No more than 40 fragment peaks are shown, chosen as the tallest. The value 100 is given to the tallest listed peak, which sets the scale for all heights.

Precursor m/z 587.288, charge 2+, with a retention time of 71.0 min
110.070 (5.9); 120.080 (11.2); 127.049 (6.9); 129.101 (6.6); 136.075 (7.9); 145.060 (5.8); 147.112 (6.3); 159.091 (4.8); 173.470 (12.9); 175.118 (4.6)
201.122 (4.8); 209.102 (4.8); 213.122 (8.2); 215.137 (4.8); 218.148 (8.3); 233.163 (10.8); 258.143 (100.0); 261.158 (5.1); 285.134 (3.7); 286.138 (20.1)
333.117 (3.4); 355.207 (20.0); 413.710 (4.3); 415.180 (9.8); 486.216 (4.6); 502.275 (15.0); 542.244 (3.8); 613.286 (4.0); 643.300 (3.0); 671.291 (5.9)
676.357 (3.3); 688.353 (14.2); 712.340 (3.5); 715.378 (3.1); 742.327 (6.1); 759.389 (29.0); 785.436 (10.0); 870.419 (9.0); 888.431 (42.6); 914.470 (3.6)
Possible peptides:
* [Carbamidomethyl]-DLEAWFHAK (65%)
* D[Carbamidomethyl]LEAWFHAK (5%)
Precursor neutral mass: 1172.561 Da
What each peak is for the first candidate: 110.07 (immonium H), 120.08 (immonium F), 129.10 (y1-H2O), 145.06 (a1), 147.11 (y1), 159.09 (immonium W), 201.12 (y2-NH3), 209.10 (int(HA)), 218.15 (y2), 258.14 (a2), 285.13 (int(FH)), 286.14 (b2), 355.21 (y3), 415.18 (b3), 486.22 (b4), 502.28 (y4), 542.24 (int(AWFH)), 688.35 (y5), 759.39 (y6), 870.42 (y7-H2O), 888.43 (y7)

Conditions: Species sampled: Labeo rohita. Conditions of this sample: material: intestine tissue; treatment: vehicle (PBS injection); time: 48 hours post infection. Digestion: trypsin. Fragment spectra were generated by HCD and measured on Orbitrap Fusion.